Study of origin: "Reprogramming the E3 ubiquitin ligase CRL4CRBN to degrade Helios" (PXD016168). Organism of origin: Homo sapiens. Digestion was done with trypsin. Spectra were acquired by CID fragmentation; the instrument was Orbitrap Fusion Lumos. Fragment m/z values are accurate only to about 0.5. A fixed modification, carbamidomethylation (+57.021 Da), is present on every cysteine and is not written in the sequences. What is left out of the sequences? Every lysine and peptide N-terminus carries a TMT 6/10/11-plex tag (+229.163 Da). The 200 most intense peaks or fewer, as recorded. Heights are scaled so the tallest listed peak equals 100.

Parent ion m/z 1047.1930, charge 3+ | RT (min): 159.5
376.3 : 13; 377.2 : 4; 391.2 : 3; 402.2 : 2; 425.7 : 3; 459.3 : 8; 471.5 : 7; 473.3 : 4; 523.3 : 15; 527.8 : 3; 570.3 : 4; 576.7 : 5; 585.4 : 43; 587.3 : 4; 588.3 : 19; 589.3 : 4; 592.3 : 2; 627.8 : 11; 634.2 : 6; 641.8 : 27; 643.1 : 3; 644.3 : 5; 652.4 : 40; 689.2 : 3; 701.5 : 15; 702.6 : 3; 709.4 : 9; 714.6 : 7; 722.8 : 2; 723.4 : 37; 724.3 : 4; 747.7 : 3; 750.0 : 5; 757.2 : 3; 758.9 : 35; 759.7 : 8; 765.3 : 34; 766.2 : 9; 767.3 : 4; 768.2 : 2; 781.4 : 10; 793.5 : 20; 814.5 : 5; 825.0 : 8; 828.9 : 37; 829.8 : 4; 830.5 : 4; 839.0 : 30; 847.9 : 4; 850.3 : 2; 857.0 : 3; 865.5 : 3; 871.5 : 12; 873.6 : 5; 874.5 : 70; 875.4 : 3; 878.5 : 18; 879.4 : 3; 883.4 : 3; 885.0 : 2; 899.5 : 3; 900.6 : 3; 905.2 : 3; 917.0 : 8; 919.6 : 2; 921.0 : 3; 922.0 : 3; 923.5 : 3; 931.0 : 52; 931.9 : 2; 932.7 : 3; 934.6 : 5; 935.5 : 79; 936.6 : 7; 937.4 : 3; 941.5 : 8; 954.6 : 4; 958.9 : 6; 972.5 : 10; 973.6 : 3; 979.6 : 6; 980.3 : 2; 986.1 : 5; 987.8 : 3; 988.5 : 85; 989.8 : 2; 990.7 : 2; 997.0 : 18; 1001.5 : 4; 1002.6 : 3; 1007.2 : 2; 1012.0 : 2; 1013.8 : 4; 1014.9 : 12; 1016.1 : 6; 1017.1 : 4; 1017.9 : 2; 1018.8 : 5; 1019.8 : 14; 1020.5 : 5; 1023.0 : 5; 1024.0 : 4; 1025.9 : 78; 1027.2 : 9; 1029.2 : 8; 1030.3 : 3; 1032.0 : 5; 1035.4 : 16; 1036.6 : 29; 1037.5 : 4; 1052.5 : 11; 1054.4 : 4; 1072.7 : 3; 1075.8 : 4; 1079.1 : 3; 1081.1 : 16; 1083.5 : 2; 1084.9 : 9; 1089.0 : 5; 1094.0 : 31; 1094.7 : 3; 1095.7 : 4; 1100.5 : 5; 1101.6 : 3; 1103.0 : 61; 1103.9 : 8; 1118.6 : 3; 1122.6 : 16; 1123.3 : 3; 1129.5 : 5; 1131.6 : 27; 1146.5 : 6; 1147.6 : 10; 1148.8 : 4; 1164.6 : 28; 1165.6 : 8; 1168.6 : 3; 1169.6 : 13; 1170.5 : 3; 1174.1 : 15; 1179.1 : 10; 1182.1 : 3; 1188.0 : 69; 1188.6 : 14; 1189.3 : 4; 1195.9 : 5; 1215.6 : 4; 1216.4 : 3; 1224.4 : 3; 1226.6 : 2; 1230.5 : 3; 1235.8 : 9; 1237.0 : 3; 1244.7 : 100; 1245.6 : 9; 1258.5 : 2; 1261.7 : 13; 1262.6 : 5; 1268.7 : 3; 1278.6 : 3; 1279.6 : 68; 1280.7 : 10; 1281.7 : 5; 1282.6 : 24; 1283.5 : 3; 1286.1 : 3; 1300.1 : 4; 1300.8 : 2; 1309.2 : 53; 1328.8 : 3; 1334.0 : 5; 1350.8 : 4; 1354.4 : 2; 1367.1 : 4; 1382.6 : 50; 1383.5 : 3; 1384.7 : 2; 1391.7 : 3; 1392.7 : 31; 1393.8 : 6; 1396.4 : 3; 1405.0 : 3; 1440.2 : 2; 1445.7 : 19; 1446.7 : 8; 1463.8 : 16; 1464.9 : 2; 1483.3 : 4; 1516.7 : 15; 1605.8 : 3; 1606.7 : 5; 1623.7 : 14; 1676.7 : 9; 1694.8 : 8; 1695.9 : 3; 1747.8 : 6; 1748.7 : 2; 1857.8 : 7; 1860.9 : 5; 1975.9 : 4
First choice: TAANGHCIDIYACALDQTGLLEM(+15.99)K (confidence 99%)
Calculated mass: 3138.5554 Da
Precursor mass error: +0.6 ppm
Share of listed intensity explained: 64%
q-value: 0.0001
Source protein: Protein transport protein Sec23B (SEC23B, Q15437)
Location: 340-363
Order taken from the database: T1-A2
Matched peaks: {"376.3": "y1", "377.2": "y1 M+1", "402.2": "b2", "473.3": "b3", "523.3": "y2", "570.3": "b4-NH3", "585.4": "b9^2", "587.3": "b4", "641.8": "b10^2", "644.3": "b5", "652.4": "y3", "723.4": "b11^2", "758.9": "b12^2", "765.3": "y4", "766.2": "y4 M+1", "781.4": "b6", "839.0": "b13^2", "847.9": "y13^2", "874.5": "b14^2", "878.5": "y5", "879.4": "y5 M+1", "931.0": "b15^2", "935.5": "y6", "936.6": "y6 M+1", "941.5": "b7", "988.5": "b16^2", "1036.6": "y7", "1052.5": "b17^2", "1054.4": "b8", "1094.0": "b18-H2O^2", "1103.0": "b18^2", "1122.6": "b19-H2O^2", "1131.6": "b19^2", "1147.6": "y8-NH3", "1164.6": "y8", "1165.6": "y8 M+1", "1169.6": "b9", "1170.5": "b9 M+1", "1179.1": "b20-H2O^2", "1188.0": "b20^2", "1235.8": "b21-H2O^2", "1244.7": "b21^2", "1261.7": "y9-H2O", "1279.6": "y9", "1280.7": "y9 M+1", "1282.6": "b10", "1283.5": "b10 M+1", "1309.2": "b22^2", "1382.6": "b23^2", "1392.7": "y10", "1393.8": "y10 M+1", "1445.7": "b11", "1463.8": "y11", "1464.9": "y11 M+1", "1516.7": "b12", "1623.7": "y12", "1676.7": "b13", "1694.8": "y13", "1695.9": "y13 M+1", "1747.8": "b14", "1748.7": "b14 M+1", "1860.9": "b15", "1975.9": "b16"}